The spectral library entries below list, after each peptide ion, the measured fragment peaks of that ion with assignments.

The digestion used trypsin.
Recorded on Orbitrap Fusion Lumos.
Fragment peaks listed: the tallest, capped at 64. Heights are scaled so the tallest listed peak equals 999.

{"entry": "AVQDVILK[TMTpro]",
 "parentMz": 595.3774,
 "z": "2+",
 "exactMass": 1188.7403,
 "ms2": [[226.082,52],[226.815,170],[226.831,109],[227.066,55],[230.170,106],[244.092,462,"int(QD)"],[274.690,51],[286.139,51],[287.006,46],[299.171,103,"b3"],[305.214,168,"intact tag"],[315.165,64],[325.151,51],[326.134,75],[343.160,320,"int(VQD)"],[355.069,57],[357.067,85],[388.287,106],[396.187,44,"b4-H2O"],[397.171,65,"b4-NH3"],[404.282,106],[414.197,415,"b4"],[436.254,40],[439.218,48],[451.320,986,"y1"],[461.304,43],[468.245,49],[485.271,120,"a5"],[501.319,45,"y6-H2O^2+"],[507.260,121],[508.271,50],[513.267,112,"b5"],[527.282,38],[548.373,156],[564.403,999,"y2"],[566.347,48],[608.338,62,"b6-H2O"],[622.290,94],[659.473,23,"y3-H2O"],[661.423,25],[677.488,778,"y3"],[682.374,84],[727.434,44],[729.736,21],[739.393,46],[745.413,26],[759.349,53],[764.410,29],[775.426,26],[776.467,26],[776.555,162,"y4"],[868.439,30],[874.383,24],[891.579,170,"y5"],[937.454,38],[955.469,33],[990.403,19],[1024.477,27],[1155.864,20]]}
Estimated probability: 99%

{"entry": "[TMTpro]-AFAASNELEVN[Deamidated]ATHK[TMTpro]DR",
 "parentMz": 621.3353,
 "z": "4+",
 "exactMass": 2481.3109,
 "ms2": [[201.124,102],[202.083,83],[222.087,291],[226.822,569],[227.103,162],[230.170,154],[244.093,97],[297.682,92],[298.140,92],[305.214,386,"intact tag"],[314.098,81],[323.181,96],[333.203,127],[372.714,206],[376.252,376,"b1"],[388.287,442],[389.216,96],[438.758,230],[451.320,854],[461.303,228],[491.280,94],[498.261,210],[516.300,448,"y6^2+"],[522.357,283],[523.320,485,"b2"],[562.315,183],[566.347,427],[573.813,211,"y7^2+"],[575.347,365],[579.378,223],[594.358,999,"b3"],[623.350,524,"y8^2+"],[645.353,482],[650.416,233],[654.910,233],[663.363,757],[665.395,600,"b4"],[678.864,233,"y9-H2O^2+"],[687.868,867,"y9^2+"],[704.448,137],[706.387,237],[734.419,251,"b5-H2O"],[744.413,818,"y10^2+"],[748.450,204],[752.427,278,"b5"],[761.435,202],[762.431,678],[777.424,346],[804.484,120],[804.975,279],[808.930,184,"y11^2+"],[811.985,91],[812.483,182],[847.524,103],[861.507,144],[866.474,175,"b6"],[875.513,172],[876.511,550],[995.522,94,"b7"],[1020.639,89],[1077.585,97],[1201.609,83],[1219.620,144,"b9-H2O"],[1332.706,83]]}
Estimated probability: 98%

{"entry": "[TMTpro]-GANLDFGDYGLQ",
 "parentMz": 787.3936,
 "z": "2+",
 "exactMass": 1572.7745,
 "ms2": [[120.080,130,"imm F"],[136.075,185,"imm Y"],[147.076,375,"y1"],[175.119,120],[212.695,65],[226.810,87],[226.825,999],[243.381,84],[260.160,83,"y2"],[314.762,65],[320.123,156,"int(DFG)"],[388.215,136],[433.273,75,"b2"],[477.004,106],[547.313,313,"b3"],[561.963,96],[632.400,93,"a4"],[660.399,239,"b4"],[745.355,120],[775.426,933,"b5"],[922.496,135,"b6"],[1094.539,685,"b8"],[1206.074,70],[1314.626,139,"b10"]]}
Estimated probability: 99%